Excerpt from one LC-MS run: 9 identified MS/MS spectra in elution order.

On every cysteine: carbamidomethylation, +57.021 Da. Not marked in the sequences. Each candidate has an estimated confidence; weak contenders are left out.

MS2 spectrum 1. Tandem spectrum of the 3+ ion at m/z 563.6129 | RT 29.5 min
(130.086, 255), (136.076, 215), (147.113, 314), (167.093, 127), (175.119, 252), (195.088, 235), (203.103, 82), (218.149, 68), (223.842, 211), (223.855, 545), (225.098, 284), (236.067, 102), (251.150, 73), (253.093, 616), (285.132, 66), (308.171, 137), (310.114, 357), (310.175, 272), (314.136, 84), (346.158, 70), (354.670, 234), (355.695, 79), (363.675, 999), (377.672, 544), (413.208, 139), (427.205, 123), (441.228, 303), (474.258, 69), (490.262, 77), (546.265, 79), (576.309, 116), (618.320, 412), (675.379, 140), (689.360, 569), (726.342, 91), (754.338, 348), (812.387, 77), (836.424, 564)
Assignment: DHGIHGHVFAGAGNTAK
How sure: 99%
Modified residues: none; Formula: C73H109N25O22; Calculated monoisotopic mass: 1687.8179 Da; Matched intensity: 56%; Cleavages seen: 9 of 16; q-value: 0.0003; Organism: Cajanus cajan
Peak assignments:
(130.086, 255) <y1-NH3>, (136.076, 215) <?>, (147.113, 314) <y1>, (167.093, 127) <internal-HG-CO>, (175.119, 252) <?>, (195.088, 235) <internal-HG>, (203.103, 82) <?>, (218.149, 68) <y2>, (223.842, 211) <?>, (223.855, 545) <?>, (225.098, 284) <a2>, (236.067, 102) <?>, (251.150, 73) <internal-IH>, (253.093, 616) <b2>, (285.132, 66) <?>, (308.171, 137) <internal-HGI>, (310.114, 357) <b3>, (310.175, 272) <?>, (314.136, 84) <?>, (346.158, 70) <?>, (354.670, 234) <?>, (355.695, 79) <?>, (363.675, 999) <?>, (377.672, 544) <b7 2+>, (413.208, 139) <?>, (427.205, 123) <b8 2+>, (441.228, 303) <?>, (474.258, 69) <?>, (490.262, 77) <y5>, (546.265, 79) <?>, (576.309, 116) <?>, (618.320, 412) <y7>, (675.379, 140) <?>, (689.360, 569) <y8>, (726.342, 91) <a7>, (754.338, 348) <b7>, (812.387, 77) <?>, (836.424, 564) <y9>

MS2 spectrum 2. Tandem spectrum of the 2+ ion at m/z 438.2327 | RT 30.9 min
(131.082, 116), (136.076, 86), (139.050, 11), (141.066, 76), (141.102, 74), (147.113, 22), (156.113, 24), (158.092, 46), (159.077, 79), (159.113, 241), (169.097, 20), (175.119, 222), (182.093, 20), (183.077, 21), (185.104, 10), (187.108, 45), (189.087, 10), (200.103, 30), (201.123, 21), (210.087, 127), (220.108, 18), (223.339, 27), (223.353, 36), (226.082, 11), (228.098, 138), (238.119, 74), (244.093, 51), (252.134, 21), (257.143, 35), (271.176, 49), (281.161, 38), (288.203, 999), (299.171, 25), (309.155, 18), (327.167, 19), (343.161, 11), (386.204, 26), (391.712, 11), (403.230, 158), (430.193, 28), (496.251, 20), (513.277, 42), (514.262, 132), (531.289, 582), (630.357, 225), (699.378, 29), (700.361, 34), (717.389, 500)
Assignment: GTSVQDLR
How sure: 99%
Modified residues: none; Formula: C35H62N12O14; Calculated monoisotopic mass: 874.4508 Da; Matched intensity: 84%; Cleavages seen: 6 of 7; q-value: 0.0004; Organism: Cajanus cajan
Peak assignments:
(131.082, 116) <a2>, (136.076, 86) <?>, (139.050, 11) <?>, (141.066, 76) <b2-H2O>, (141.102, 74) <?>, (147.113, 22) <?>, (156.113, 24) <?>, (158.092, 46) <y1-NH3>, (159.077, 79) <b2>, (159.113, 241) <internal-SV-CO>, (169.097, 20) <internal-SV-H2O>, (175.119, 222) <y1>, (182.093, 20) <?>, (183.077, 21) <?>, (185.104, 10) <?>, (187.108, 45) <internal-SV>, (189.087, 10) <internal-TS>, (200.103, 30) <?>, (201.123, 21) <?>, (210.087, 127) <?>, (220.108, 18) <?>, (223.339, 27) <?>, (223.353, 36) <?>, (226.082, 11) <?>, (228.098, 138) <b3-H2O>, (238.119, 74) <?>, (244.093, 51) <internal-QD>, (252.134, 21) <?>, (257.143, 35) <y4-H2O 2+>, (271.176, 49) <y2-NH3>, (281.161, 38) <?>, (288.203, 999) <y2>, (299.171, 25) <?>, (309.155, 18) <?>, (327.167, 19) <b4-H2O>, (343.161, 11) <internal-VQD>, (386.204, 26) <y3-NH3>, (391.712, 11) <?>, (403.230, 158) <y3>, (430.193, 28) <internal-SVQD>, (496.251, 20) <?>, (513.277, 42) <y4-H2O>, (514.262, 132) <y4-NH3>, (531.289, 582) <y4>, (630.357, 225) <y5>, (699.378, 29) <y6-H2O>, (700.361, 34) <y6-NH3>, (717.389, 500) <y6>

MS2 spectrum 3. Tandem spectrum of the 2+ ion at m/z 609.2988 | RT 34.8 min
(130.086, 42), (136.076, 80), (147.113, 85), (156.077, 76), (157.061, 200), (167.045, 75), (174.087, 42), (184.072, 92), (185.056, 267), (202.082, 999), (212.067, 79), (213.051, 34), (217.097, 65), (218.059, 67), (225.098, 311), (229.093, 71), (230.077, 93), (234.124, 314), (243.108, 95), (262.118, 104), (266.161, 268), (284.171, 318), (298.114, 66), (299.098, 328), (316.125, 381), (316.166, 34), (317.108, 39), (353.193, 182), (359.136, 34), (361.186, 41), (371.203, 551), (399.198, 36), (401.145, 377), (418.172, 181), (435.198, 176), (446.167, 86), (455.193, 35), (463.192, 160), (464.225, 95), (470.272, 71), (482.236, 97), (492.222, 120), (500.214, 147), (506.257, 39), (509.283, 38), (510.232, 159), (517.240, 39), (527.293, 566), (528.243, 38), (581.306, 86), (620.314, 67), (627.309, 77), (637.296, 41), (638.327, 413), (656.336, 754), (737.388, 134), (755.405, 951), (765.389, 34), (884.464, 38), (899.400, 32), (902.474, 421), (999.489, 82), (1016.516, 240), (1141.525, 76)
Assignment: SNNFVEGVSHK
How sure: 99%
Modified residues: none; Formula: C52H80N16O18; Calculated monoisotopic mass: 1216.5836 Da; Matched intensity: 76%; Cleavages seen: 9 of 10; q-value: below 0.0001; Organism: Cajanus cajan
Peak assignments:
(130.086, 42) <y1-NH3>, (136.076, 80) <?>, (147.113, 85) <y1>, (156.077, 76) <?>, (157.061, 200) <?>, (167.045, 75) <?>, (174.087, 42) <a2>, (184.072, 92) <b2-H2O>, (185.056, 267) <b2-NH3>, (202.082, 999) <b2>, (212.067, 79) <?>, (213.051, 34) <?>, (217.097, 65) <?>, (218.059, 67) <?>, (225.098, 311) <internal-SH>, (229.093, 71) <internal-NN>, (230.077, 93) <?>, (234.124, 314) <internal-NF-CO>, (243.108, 95) <?>, (262.118, 104) <internal-NF>, (266.161, 268) <y2-H2O>, (284.171, 318) <y2>, (298.114, 66) <b3-H2O>, (299.098, 328) <b3-NH3>, (316.125, 381) <b3>, (316.166, 34) <?>, (317.108, 39) <?>, (353.193, 182) <y3-H2O>, (359.136, 34) <?>, (361.186, 41) <internal-NFV>, (371.203, 551) <y3>, (399.198, 36) <?>, (401.145, 377) <?>, (418.172, 181) <?>, (435.198, 176) <a4>, (446.167, 86) <b4-NH3>, (455.193, 35) <?>, (463.192, 160) <b4>, (464.225, 95) <?>, (470.272, 71) <y4>, (482.236, 97) <?>, (492.222, 120) <?>, (500.214, 147) <?>, (506.257, 39) <?>, (509.283, 38) <y5-H2O>, (510.232, 159) <?>, (517.240, 39) <?>, (527.293, 566) <y5>, (528.243, 38) <?>, (581.306, 86) <?>, (620.314, 67) <?>, (627.309, 77) <?>, (637.296, 41) <?>, (638.327, 413) <y6-H2O>, (656.336, 754) <y6>, (737.388, 134) <y7-H2O>, (755.405, 951) <y7>, (765.389, 34) <?>, (884.464, 38) <y8-H2O>, (899.400, 32) <?>, (902.474, 421) <y8>, (999.489, 82) <y9-NH3>, (1016.516, 240) <y9>, (1141.525, 76) <?>

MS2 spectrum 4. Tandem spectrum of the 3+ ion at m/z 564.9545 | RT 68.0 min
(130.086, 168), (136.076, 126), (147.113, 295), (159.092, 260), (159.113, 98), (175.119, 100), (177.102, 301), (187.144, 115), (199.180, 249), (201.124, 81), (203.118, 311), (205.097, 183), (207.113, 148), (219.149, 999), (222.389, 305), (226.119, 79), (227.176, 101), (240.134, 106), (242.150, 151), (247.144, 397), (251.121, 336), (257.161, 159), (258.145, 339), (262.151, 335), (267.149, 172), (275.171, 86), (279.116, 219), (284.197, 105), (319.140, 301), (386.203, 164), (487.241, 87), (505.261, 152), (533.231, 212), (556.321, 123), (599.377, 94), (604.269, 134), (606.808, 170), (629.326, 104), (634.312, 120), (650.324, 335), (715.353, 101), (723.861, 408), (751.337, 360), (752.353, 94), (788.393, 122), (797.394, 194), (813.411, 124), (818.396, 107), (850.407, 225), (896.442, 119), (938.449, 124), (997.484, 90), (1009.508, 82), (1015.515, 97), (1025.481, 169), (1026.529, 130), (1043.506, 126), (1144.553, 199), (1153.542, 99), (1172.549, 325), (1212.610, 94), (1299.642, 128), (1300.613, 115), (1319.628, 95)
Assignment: VFFSWGRPSPQEQK
How sure: 99%
Modified residues: none; Formula: C79H113N21O21; Calculated monoisotopic mass: 1691.8420 Da; Matched intensity: 45%; Cleavages seen: 9 of 13; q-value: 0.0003; Organism: Cajanus cajan
Peak assignments:
(130.086, 168) <y1-NH3>, (136.076, 126) <?>, (147.113, 295) <y1>, (159.092, 260) <immonium W>, (159.113, 98) <?>, (175.119, 100) <?>, (177.102, 301) <?>, (187.144, 115) <?>, (199.180, 249) <?>, (201.124, 81) <?>, (203.118, 311) <?>, (205.097, 183) <?>, (207.113, 148) <?>, (219.149, 999) <a2>, (222.389, 305) <?>, (226.119, 79) <internal-PQ>, (227.176, 101) <?>, (240.134, 106) <?>, (242.150, 151) <?>, (247.144, 397) <b2>, (251.121, 336) <?>, (257.161, 159) <y2-H2O>, (258.145, 339) <y2-NH3>, (262.151, 335) <?>, (267.149, 172) <?>, (275.171, 86) <y2>, (279.116, 219) <?>, (284.197, 105) <?>, (319.140, 301) <?>, (386.203, 164) <y3-H2O>, (487.241, 87) <internal-SWGR>, (505.261, 152) <y9-NH3 2+>, (533.231, 212) <?>, (556.321, 123) <?>, (599.377, 94) <?>, (604.269, 134) <?>, (606.808, 170) <y10 2+>, (629.326, 104) <y5>, (634.312, 120) <?>, (650.324, 335) <y11 2+>, (715.353, 101) <y12-NH3 2+>, (723.861, 408) <y12 2+>, (751.337, 360) <?>, (752.353, 94) <?>, (788.393, 122) <y13-H2O 2+>, (797.394, 194) <y13 2+>, (813.411, 124) <y7>, (818.396, 107) <?>, (850.407, 225) <?>, (896.442, 119) <?>, (938.449, 124) <?>, (997.484, 90) <?>, (1009.508, 82) <y9-NH3>, (1015.515, 97) <?>, (1025.481, 169) <?>, (1026.529, 130) <y9>, (1043.506, 126) <?>, (1144.553, 199) <b10-NH3>, (1153.542, 99) <?>, (1172.549, 325) <?>, (1212.610, 94) <y10>, (1299.642, 128) <y11>, (1300.613, 115) <?>, (1319.628, 95) <?>

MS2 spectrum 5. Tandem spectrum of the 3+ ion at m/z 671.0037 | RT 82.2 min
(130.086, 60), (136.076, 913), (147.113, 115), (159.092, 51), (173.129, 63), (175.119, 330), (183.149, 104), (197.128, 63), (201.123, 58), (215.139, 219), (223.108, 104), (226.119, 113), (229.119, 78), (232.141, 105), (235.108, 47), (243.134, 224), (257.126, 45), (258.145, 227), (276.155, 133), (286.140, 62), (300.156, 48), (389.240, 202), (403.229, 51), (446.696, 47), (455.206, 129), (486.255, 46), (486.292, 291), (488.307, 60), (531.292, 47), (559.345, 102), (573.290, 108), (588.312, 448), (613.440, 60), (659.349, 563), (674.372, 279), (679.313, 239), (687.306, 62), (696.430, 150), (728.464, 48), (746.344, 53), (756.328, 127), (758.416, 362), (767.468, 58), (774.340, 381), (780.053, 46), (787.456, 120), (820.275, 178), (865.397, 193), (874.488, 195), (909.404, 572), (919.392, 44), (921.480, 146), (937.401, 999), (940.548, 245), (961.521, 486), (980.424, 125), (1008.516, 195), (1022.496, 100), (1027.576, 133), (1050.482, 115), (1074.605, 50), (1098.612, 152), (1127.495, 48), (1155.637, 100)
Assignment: AQSRDESYISSLDAVLEK
How sure: 99%
Modified residues: none; Formula: C85H139N23O33; Calculated monoisotopic mass: 2009.9906 Da; Matched intensity: 54%; Cleavages seen: 12 of 17; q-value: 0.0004; Organism: Cajanus cajan
Peak assignments:
(130.086, 60) <y1-NH3>, (136.076, 913) <immonium Y>, (147.113, 115) <y1>, (159.092, 51) <?>, (173.129, 63) <internal-IS-CO>, (175.119, 330) <?>, (183.149, 104) <?>, (197.128, 63) <?>, (201.123, 58) <internal-IS>, (215.139, 219) <internal-LE-CO>, (223.108, 104) <?>, (226.119, 113) <?>, (229.119, 78) <internal-LD>, (232.141, 105) <?>, (235.108, 47) <?>, (243.134, 224) <internal-LE>, (257.126, 45) <?>, (258.145, 227) <y2-H2O>, (276.155, 133) <y2>, (286.140, 62) <internal-DAV>, (300.156, 48) <internal-LDA>, (389.240, 202) <y3>, (403.229, 51) <?>, (446.696, 47) <?>, (455.206, 129) <?>, (486.255, 46) <?>, (486.292, 291) <?>, (488.307, 60) <y4>, (531.292, 47) <?>, (559.345, 102) <y5>, (573.290, 108) <?>, (588.312, 448) <?>, (613.440, 60) <?>, (659.349, 563) <?>, (674.372, 279) <y6>, (679.313, 239) <?>, (687.306, 62) <b6>, (696.430, 150) <?>, (728.464, 48) <?>, (746.344, 53) <a7>, (756.328, 127) <b7-H2O>, (758.416, 362) <?>, (767.468, 58) <?>, (774.340, 381) <b7>, (780.053, 46) <?>, (787.456, 120) <y7>, (820.275, 178) <?>, (865.397, 193) <?>, (874.488, 195) <y8>, (909.404, 572) <a8>, (919.392, 44) <b8-H2O>, (921.480, 146) <?>, (937.401, 999) <b8>, (940.548, 245) <?>, (961.521, 486) <y9>, (980.424, 125) <?>, (1008.516, 195) <?>, (1022.496, 100) <a9>, (1027.576, 133) <?>, (1050.482, 115) <b9>, (1074.605, 50) <y10>, (1098.612, 152) <?>, (1127.495, 48) <?>, (1155.637, 100) <?>

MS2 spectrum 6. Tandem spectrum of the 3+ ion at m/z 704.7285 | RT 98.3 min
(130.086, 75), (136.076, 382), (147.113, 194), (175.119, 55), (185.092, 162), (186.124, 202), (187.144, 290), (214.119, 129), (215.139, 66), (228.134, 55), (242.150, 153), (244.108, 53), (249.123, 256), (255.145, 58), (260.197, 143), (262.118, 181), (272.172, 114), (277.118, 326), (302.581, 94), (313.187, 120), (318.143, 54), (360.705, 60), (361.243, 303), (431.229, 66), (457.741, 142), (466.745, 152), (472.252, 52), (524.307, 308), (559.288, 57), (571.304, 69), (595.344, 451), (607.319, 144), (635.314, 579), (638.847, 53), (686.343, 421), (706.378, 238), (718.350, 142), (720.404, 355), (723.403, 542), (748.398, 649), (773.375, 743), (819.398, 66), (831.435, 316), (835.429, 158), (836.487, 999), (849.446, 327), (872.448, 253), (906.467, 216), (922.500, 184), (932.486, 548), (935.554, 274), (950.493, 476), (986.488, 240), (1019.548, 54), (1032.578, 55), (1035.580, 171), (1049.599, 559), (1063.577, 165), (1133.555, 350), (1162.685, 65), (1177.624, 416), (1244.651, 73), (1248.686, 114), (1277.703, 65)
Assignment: LRDSYITTLNVLQAYTLK
How sure: 99%
Modified residues: none; Formula: C96H158N24O29; Calculated monoisotopic mass: 2111.1627 Da; Matched intensity: 69%; Cleavages seen: 14 of 17; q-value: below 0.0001
Peak assignments:
(130.086, 75) <y1-NH3>, (136.076, 382) <immonium Y>, (147.113, 194) <y1>, (175.119, 55) <?>, (185.092, 162) <?>, (186.124, 202) <internal-NV-CO>, (187.144, 290) <internal-IT-CO>, (214.119, 129) <internal-NV>, (215.139, 66) <internal-IT>, (228.134, 55) <internal-LN>, (242.150, 153) <internal-LQ>, (244.108, 53) <?>, (249.123, 256) <?>, (255.145, 58) <?>, (260.197, 143) <y2>, (262.118, 181) <?>, (272.172, 114) <?>, (277.118, 326) <?>, (302.581, 94) <?>, (313.187, 120) <internal-LQA>, (318.143, 54) <?>, (360.705, 60) <?>, (361.243, 303) <y3>, (431.229, 66) <?>, (457.741, 142) <?>, (466.745, 152) <b8-H2O 2+>, (472.252, 52) <b4>, (524.307, 308) <y4>, (559.288, 57) <?>, (571.304, 69) <?>, (595.344, 451) <y5>, (607.319, 144) <a5>, (635.314, 579) <b5>, (638.847, 53) <b11 2+>, (686.343, 421) <?>, (706.378, 238) <y6-NH3>, (718.350, 142) <?>, (720.404, 355) <a6>, (723.403, 542) <y6>, (748.398, 649) <b6>, (773.375, 743) <?>, (819.398, 66) <?>, (831.435, 316) <b7-H2O>, (835.429, 158) <?>, (836.487, 999) <y7>, (849.446, 327) <b7>, (872.448, 253) <?>, (906.467, 216) <?>, (922.500, 184) <a8>, (932.486, 548) <b8-H2O>, (935.554, 274) <y8>, (950.493, 476) <b8>, (986.488, 240) <?>, (1019.548, 54) <?>, (1032.578, 55) <y9-NH3>, (1035.580, 171) <a9>, (1049.599, 559) <y9>, (1063.577, 165) <b9>, (1133.555, 350) <?>, (1162.685, 65) <y10>, (1177.624, 416) <b10>, (1244.651, 73) <?>, (1248.686, 114) <?>, (1277.703, 65) <?>
Probably co-isolated: FEFNVSPWMPR (2+), giving y1 (175.119), y2 (272.172), b2 (277.118), y5 (686.343), y6 (773.375), y7 (872.448), y8 (986.488), y9 (1133.555)

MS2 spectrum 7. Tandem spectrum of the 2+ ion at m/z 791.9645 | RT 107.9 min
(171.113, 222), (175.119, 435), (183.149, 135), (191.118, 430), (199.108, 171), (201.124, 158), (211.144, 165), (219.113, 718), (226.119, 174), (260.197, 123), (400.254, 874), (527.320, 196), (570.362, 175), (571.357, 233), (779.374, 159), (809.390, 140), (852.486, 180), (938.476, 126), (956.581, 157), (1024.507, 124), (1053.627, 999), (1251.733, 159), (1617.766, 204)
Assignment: FALPTPSSVLGLPVGK
How sure: 90%
Modified residues: none; Formula: C75H123N17O20; Calculated monoisotopic mass: 1581.9130 Da; Matched intensity: 68%; Cleavages seen: 6 of 15; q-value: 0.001; Organism: Cajanus cajan
Peak assignments:
(171.113, 222) <internal-LG>, (175.119, 435) <?>, (183.149, 135) <internal-LP-CO>, (191.118, 430) <a2>, (199.108, 171) <internal-PT>, (201.124, 158) <?>, (211.144, 165) <internal-LP>, (219.113, 718) <b2>, (226.119, 174) <?>, (260.197, 123) <?>, (400.254, 874) <y4>, (527.320, 196) <y11 2+>, (570.362, 175) <y6>, (571.357, 233) <?>, (779.374, 159) <?>, (809.390, 140) <?>, (852.486, 180) <?>, (938.476, 126) <?>, (956.581, 157) <y10>, (1024.507, 124) <?>, (1053.627, 999) <y11>, (1251.733, 159) <y13>, (1617.766, 204) <?>

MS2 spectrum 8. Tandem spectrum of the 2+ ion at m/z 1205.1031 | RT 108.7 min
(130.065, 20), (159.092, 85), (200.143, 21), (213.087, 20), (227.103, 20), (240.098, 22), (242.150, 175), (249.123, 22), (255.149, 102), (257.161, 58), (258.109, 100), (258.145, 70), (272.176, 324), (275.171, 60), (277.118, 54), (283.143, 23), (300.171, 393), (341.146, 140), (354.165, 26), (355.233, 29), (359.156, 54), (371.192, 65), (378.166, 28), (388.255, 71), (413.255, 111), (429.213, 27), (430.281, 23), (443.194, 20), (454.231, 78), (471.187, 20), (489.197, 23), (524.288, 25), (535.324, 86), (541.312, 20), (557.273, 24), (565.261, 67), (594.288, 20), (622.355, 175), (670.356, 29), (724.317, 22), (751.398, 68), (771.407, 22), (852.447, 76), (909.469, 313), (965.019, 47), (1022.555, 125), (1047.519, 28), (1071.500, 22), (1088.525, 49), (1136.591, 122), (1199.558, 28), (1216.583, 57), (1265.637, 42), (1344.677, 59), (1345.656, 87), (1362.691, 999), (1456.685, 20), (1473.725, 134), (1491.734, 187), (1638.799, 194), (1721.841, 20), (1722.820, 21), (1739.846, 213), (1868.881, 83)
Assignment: WLLQETFEPENLGTESFLQK
How sure: 99%
Modified residues: none; Formula: C111H165N25O35; Calculated monoisotopic mass: 2408.1900 Da; Matched intensity: 88%; Cleavages seen: 17 of 19; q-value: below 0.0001
Peak assignments:
(130.065, 20) <?>, (159.092, 85) <immonium W>, (200.143, 21) <?>, (213.087, 20) <?>, (227.103, 20) <internal-EP>, (240.098, 22) <internal-QE-H2O>, (242.150, 175) <internal-LQ>, (249.123, 22) <internal-TF>, (255.149, 102) <?>, (257.161, 58) <y2-H2O>, (258.109, 100) <internal-QE>, (258.145, 70) <y2-NH3>, (272.176, 324) <a2>, (275.171, 60) <y2>, (277.118, 54) <internal-FE>, (283.143, 23) <?>, (300.171, 393) <b2>, (341.146, 140) <internal-PEN>, (354.165, 26) <?>, (355.233, 29) <internal-LLQ>, (359.156, 54) <internal-QET>, (371.192, 65) <internal-LQE>, (378.166, 28) <internal-ETF>, (388.255, 71) <y3>, (413.255, 111) <b3>, (429.213, 27) <?>, (430.281, 23) <?>, (443.194, 20) <?>, (454.231, 78) <internal-PENL>, (471.187, 20) <?>, (489.197, 23) <?>, (524.288, 25) <b4-NH3>, (535.324, 86) <y4>, (541.312, 20) <b4>, (557.273, 24) <?>, (565.261, 67) <?>, (594.288, 20) <?>, (622.355, 175) <y5>, (670.356, 29) <b5>, (724.317, 22) <?>, (751.398, 68) <y6>, (771.407, 22) <b6>, (852.447, 76) <y7>, (909.469, 313) <y8>, (965.019, 47) <?>, (1022.555, 125) <y9>, (1047.519, 28) <b8>, (1071.500, 22) <?>, (1088.525, 49) <?>, (1136.591, 122) <y10>, (1199.558, 28) <?>, (1216.583, 57) <?>, (1265.637, 42) <y11>, (1344.677, 59) <y12-H2O>, (1345.656, 87) <y12-NH3>, (1362.691, 999) <y12>, (1456.685, 20) <?>, (1473.725, 134) <y13-H2O>, (1491.734, 187) <y13>, (1638.799, 194) <y14>, (1721.841, 20) <y15-H2O>, (1722.820, 21) <y15-NH3>, (1739.846, 213) <y15>, (1868.881, 83) <y16>

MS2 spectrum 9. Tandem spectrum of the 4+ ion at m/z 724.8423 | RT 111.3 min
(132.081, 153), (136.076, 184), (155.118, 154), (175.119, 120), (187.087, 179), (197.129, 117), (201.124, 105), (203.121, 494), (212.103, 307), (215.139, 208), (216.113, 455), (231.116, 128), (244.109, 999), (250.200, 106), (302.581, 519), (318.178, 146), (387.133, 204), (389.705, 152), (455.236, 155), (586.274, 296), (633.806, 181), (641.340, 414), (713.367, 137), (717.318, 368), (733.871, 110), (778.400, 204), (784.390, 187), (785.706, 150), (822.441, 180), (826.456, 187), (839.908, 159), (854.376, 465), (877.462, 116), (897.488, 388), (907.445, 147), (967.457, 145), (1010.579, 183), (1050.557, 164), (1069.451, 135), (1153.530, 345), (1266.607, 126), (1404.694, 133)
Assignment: VMTPNPECASLETTVLDALHMMHNGK
How sure: 90%
Modified residues: only the fixed ones; Formula: C121H198N34O40S4; Calculated monoisotopic mass: 2895.3387 Da; Matched intensity: 37%; Cleavages seen: 11 of 25; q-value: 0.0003; Organism: Cajanus cajan
Peak assignments:
(132.081, 153) <?>, (136.076, 184) <?>, (155.118, 154) <?>, (175.119, 120) <?>, (187.087, 179) <?>, (197.129, 117) <?>, (201.124, 105) <?>, (203.121, 494) <a2>, (212.103, 307) <?>, (215.139, 208) <?>, (216.113, 455) <?>, (231.116, 128) <b2>, (244.109, 999) <?>, (250.200, 106) <?>, (302.581, 519) <?>, (318.178, 146) <y3>, (387.133, 204) <internal-PEC>, (389.705, 152) <?>, (455.236, 155) <y4>, (586.274, 296) <y5>, (633.806, 181) <y11 2+>, (641.340, 414) <?>, (713.367, 137) <?>, (717.318, 368) <y6>, (733.871, 110) <y13 2+>, (778.400, 204) <?>, (784.390, 187) <y14 2+>, (785.706, 150) <?>, (822.441, 180) <?>, (826.456, 187) <?>, (839.908, 159) <y15-H2O 2+>, (854.376, 465) <y7>, (877.462, 116) <?>, (897.488, 388) <?>, (907.445, 147) <?>, (967.457, 145) <y8>, (1010.579, 183) <?>, (1050.557, 164) <?>, (1069.451, 135) <b10-H2O>, (1153.530, 345) <y10>, (1266.607, 126) <y11>, (1404.694, 133) <?>

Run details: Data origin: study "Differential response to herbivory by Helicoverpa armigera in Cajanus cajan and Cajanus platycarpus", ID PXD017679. The sample originates from Cajanus cajan. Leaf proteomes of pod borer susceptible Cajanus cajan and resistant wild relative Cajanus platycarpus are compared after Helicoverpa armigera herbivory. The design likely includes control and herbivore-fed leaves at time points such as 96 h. The sample: material: leaf. Proteins were cut into peptides with trypsin. Instrument: Q Exactive HF.